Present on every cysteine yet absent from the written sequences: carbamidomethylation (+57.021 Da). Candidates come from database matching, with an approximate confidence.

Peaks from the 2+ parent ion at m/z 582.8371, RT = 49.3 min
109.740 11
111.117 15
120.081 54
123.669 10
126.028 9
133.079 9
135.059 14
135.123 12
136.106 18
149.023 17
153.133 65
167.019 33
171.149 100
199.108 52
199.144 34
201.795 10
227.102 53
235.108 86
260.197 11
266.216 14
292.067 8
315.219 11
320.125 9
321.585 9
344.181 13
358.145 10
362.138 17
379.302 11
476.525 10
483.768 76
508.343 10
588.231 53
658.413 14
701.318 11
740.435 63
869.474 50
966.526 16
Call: VVPEMTEILK(+6.02)
Reliability: almost certain
Other candidates: -
PTMs: a heavy SILAC label on K10
Precursor error: +2.5 ppm
Explained intensity: 67%
Backbone bonds with an ion: 7 of 9
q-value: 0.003
Order not fixed by the main ion series: M5-T6
Fragment matches: 135.12 y1-H2O; 136.11 y1-NH3; 153.13 y1; 171.15 a2; 199.11 int(PE-CO); 199.14 b2; 227.10 int(PE); 266.22 y2; 344.18 int(TEI); 358.15 int(PEM); 362.14 int(EMT); 379.30 y3; 483.77 y8(2+); 508.34 y4; 588.23 int(PEMTE); 701.32 int(PEMTEI); 740.44 y6; 869.47 y7; 966.53 y8

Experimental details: Organism: Mus musculus. The sample: treatment: germ-free. Digested with trypsin. Fragmentation | HCD.